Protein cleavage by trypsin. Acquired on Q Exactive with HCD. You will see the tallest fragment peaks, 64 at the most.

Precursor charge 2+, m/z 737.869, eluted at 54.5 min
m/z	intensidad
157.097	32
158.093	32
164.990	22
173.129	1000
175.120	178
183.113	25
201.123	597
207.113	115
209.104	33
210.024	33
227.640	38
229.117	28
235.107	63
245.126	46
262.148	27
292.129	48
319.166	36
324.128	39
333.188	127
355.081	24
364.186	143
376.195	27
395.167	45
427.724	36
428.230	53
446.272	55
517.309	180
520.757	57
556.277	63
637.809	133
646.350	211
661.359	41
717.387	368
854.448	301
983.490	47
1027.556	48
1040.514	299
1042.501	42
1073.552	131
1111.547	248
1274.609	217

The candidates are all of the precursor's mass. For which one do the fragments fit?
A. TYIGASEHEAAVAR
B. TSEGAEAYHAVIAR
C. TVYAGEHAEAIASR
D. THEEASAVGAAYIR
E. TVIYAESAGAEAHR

C. Totals of matched b and y ions: 3 for A, 1 for B, 18 for C, 1 for D and 4 for E.

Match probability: 99%
Marked peaks:
* 158.093 = y1-NH3
* 173.129 = a2
* 175.120 = y1
* 183.113 = b2-H2O
* 201.123 = b2
* 207.113 = int(YA-CO)
* 209.104 = int(HA)
* 235.107 = int(YA)
* 245.126 = y2-NH3
* 262.148 = y2
* 292.129 = int(YAG)
* 324.128 = int(GEH)
* 333.188 = y3
* 364.186 = b3
* 395.167 = int(AGEH)
* 427.724 = y8 2+
* 446.272 = y4
* 517.309 = y5
* 520.757 = y10 2+
* 556.277 = y11 2+
* 637.809 = y12 2+
* 646.350 = y6
* 717.387 = y7
* 854.448 = y8
* 983.490 = y9
* 1040.514 = y10
* 1111.547 = y11
* 1274.609 = y12